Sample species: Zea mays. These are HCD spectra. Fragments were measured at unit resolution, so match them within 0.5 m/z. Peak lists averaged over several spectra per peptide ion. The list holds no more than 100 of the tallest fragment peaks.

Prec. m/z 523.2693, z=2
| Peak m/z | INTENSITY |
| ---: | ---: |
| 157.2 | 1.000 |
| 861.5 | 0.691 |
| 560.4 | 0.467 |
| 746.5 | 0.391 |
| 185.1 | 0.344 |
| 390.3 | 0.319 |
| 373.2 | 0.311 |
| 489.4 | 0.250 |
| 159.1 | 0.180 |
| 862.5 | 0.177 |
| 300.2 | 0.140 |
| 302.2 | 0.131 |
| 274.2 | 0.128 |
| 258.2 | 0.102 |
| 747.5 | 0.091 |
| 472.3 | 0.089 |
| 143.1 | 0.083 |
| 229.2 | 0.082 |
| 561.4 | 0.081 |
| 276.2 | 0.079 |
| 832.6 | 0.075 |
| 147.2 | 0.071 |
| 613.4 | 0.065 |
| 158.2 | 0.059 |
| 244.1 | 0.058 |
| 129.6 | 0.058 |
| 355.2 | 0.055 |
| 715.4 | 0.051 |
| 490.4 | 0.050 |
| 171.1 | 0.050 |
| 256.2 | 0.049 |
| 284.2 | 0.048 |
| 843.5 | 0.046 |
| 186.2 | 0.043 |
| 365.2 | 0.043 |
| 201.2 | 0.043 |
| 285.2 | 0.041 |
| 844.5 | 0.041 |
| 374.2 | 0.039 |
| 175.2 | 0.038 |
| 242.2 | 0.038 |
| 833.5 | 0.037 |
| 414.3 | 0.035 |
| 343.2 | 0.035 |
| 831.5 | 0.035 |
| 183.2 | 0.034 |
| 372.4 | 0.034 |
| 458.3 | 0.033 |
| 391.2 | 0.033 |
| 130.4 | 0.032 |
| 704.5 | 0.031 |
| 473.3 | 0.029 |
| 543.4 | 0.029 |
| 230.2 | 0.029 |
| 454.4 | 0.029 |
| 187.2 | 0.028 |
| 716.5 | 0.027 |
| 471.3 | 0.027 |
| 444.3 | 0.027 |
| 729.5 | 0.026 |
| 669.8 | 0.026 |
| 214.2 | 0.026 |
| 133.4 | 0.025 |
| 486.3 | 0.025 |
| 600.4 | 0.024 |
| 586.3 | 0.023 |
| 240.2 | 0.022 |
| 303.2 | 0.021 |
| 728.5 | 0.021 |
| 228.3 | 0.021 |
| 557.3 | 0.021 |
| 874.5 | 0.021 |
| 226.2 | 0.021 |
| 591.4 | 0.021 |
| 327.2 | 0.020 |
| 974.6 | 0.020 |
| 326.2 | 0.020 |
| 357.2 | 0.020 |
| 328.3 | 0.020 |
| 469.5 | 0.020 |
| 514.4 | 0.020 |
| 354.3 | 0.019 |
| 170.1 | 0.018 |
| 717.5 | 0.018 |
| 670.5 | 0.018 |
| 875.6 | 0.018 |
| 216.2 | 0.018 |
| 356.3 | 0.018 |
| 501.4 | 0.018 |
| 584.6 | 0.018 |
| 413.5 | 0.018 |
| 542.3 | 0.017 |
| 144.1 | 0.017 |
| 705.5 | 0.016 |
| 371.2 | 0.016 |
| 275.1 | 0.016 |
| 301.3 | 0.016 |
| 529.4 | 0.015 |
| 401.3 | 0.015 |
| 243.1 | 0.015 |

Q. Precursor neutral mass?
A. 1044.524 Da, obtained as 2 × (m/z − 1.00728).

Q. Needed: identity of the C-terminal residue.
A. Lysine (K).

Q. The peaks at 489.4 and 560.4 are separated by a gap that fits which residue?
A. Delta = 71.0; match: alanine (A) (residue mass 71.0).

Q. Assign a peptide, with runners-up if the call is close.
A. ALDWAVNEK
Chance of being right: 99%
Competing matches: none in contention

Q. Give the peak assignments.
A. {"y1": 147.2, "a2": 157.2, "Imm-W": 159.1, "b2": 185.1, "y2-H2O": 258.2, "y2": 276.2, "b3": 300.2, "y3": 390.3, "y3 iso1": 391.2, "a4": 458.3, "y4-H2O": 471.3, "y4-NH3": 472.3, "y4-NH3 iso1": 473.3, "b4": 486.3, "y4": 489.4, "y4 iso1": 490.4, "y5-NH3": 543.4, "b5": 557.3, "y5": 560.4, "y5 iso1": 561.4, "y6-H2O": 728.5, "y6-NH3": 729.5, "y6": 746.5, "y6 iso1": 747.5, "y7-H2O": 843.5, "y7": 861.5, "y7 iso1": 862.5, "y8": 974.6}

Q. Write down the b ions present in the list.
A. b2, b3, b4 and b5.

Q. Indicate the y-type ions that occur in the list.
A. y1, y2, y3, y4, y5, y6, y7 and y8.